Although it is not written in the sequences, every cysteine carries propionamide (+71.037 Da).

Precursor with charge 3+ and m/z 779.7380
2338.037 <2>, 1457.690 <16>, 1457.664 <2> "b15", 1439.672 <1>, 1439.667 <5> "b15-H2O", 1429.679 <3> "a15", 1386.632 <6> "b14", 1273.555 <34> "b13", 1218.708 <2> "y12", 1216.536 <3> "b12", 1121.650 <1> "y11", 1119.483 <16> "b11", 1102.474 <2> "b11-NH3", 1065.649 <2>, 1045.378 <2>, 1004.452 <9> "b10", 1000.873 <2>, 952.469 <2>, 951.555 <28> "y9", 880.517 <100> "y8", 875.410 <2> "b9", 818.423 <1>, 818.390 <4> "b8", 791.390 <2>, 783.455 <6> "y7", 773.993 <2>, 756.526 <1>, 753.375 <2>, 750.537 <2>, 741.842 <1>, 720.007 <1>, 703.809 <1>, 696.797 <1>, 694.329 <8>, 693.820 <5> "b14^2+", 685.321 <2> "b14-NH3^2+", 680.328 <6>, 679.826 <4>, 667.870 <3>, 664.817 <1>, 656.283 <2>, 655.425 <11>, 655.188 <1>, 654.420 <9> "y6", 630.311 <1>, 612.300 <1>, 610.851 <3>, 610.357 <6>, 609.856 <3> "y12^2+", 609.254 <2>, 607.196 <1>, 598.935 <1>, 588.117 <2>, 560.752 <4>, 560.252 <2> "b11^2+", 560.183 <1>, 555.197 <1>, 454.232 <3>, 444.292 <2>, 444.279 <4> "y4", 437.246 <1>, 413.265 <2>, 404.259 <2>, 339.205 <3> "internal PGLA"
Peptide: KGSSEESLGEDPGLAPEPLPTVK, 99%
Mods: none
Chemical formula: C101H165N25O38
Theoretical neutral mass: 2336.1747 Da
Precursor mass error: +7.5 ppm
Protein's organism: Homo sapiens
Observed mass: 2336.192 Da

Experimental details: Species: Homo sapiens. Sample conditions: material: cerebral cortex; clinical group: Alzheimer disease; extract: sarkosyl-insoluble fraction. Protease for the digest: trypsin. The instrument used was timsTOF Pro.